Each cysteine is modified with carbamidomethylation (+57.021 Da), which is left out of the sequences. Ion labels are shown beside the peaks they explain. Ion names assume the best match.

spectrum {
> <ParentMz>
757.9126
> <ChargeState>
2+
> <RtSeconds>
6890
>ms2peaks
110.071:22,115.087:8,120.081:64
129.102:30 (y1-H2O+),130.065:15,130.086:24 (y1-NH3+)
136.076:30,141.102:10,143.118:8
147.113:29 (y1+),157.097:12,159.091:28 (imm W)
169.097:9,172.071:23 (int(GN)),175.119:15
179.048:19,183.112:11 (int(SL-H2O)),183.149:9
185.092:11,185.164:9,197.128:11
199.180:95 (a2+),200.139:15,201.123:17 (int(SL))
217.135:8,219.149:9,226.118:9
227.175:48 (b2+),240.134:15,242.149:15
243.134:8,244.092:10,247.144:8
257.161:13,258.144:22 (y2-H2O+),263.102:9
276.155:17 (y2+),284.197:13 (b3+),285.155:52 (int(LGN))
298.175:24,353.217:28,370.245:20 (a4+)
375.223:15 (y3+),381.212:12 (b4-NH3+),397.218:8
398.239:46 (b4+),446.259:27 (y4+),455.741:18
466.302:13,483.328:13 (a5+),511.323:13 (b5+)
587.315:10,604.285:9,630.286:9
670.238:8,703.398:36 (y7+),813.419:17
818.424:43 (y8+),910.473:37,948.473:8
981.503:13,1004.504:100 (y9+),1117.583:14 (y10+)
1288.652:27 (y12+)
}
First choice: ILGNIWDGSLAVEK
Estimated probability: 0.99
Next best: nothing close
Elemental formula: C69H111N17O21
Precursor error: -2.2 ppm
Share of listed intensity explained: 58%
Backbone bonds with an ion: 10 of 13
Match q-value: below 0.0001
Source protein: Nuclear pore complex protein Nup155 (nup155, A0A8C4EXC7)
Precursor neutral mass: 1513.811 Da

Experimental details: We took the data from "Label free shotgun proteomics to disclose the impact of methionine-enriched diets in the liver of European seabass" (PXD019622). Material from Dicentrarchus labrax was analysed. Sample details: material: liver; time: 85 days of feeding. Protein cleavage by trypsin. Source instrument: Q Exactive.